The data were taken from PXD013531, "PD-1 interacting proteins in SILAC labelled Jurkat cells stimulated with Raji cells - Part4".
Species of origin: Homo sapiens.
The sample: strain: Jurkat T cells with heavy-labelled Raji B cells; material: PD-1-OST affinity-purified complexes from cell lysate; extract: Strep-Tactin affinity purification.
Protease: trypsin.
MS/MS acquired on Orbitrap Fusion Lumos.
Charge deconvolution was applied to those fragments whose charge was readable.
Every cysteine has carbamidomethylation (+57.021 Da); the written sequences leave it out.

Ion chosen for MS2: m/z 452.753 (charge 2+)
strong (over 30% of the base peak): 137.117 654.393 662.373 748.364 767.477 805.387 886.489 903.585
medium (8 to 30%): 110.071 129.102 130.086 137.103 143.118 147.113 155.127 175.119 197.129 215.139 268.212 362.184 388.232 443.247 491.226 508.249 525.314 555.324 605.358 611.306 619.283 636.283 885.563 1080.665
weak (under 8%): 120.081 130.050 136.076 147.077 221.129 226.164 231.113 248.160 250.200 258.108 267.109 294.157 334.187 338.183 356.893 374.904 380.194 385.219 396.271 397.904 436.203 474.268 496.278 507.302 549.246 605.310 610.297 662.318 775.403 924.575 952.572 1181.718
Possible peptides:
1) EIHEQLK[+8.0142]	0.99
Intensity explained: 34%
Protein's organism: Homo sapiens
Fragment matches: 155.127 [y1]; 268.212 [y2]; 396.271 [y3]; 525.314 [y4]; 662.373 [y5]; 388.232 [y6^2+]; 380.194 [b3]; 137.117 [y1-H2O]; 250.200 [y2-H2O]; 507.302 [y4-H2O]; 362.184 [b3-H2O]; 491.226 [b4-H2O]; 619.283 [b5-H2O]; 215.139 [a2]; 110.071 [H immonium]